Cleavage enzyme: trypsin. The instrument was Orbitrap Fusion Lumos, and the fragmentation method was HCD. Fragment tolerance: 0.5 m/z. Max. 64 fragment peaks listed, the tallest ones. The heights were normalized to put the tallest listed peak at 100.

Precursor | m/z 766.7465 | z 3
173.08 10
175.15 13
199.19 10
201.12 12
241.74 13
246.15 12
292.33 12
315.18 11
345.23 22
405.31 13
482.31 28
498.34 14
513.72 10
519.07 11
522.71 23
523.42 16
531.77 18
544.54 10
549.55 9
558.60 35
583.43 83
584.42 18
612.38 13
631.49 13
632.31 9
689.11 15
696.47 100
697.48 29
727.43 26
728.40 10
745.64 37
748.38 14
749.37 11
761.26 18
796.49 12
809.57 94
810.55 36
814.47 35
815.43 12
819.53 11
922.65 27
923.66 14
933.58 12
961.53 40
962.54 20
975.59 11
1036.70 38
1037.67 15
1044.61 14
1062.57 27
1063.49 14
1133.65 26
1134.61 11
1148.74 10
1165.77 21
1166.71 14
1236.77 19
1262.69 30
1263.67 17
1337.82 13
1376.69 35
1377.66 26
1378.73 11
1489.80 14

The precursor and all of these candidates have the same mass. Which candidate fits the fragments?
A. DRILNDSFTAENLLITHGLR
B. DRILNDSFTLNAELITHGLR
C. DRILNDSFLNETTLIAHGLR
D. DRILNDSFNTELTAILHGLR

A
Ion matches (b and y): 30 for A, 21 for B, 12 for C and 12 for D.

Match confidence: 0.99
Marked peaks: y1 175.15, y4^2 241.74, y5^2 292.33, y3 345.23, y7^2 405.31, y4 482.31, b4 498.34, b9^2 531.77, b10-H2O^2 558.60, y5 583.43, b5 612.38, b12^2 689.11, y6 696.47, y6 M+1 697.48, b6 727.43, b6 M+1 728.40, b13^2 745.64, b7-H2O 796.49, y7 809.57, y7 M+1 810.55, b7 814.47, b7 M+1 815.43, y8 922.65, y8 M+1 923.66, a8 933.58, b8 961.53, b8 M+1 962.54, y9 1036.70, y9 M+1 1037.67, b9-H2O 1044.61, b9 or b19^2 1062.57, b10 1133.65, b10 M+1 1134.61, y10-NH3 1148.74, y10 1165.77, y10 M+1 1166.71, y11 1236.77, b11 1262.69, b11 M+1 1263.67, y12 1337.82, b12 1376.69, b12 M+1 1377.66, b13 1489.80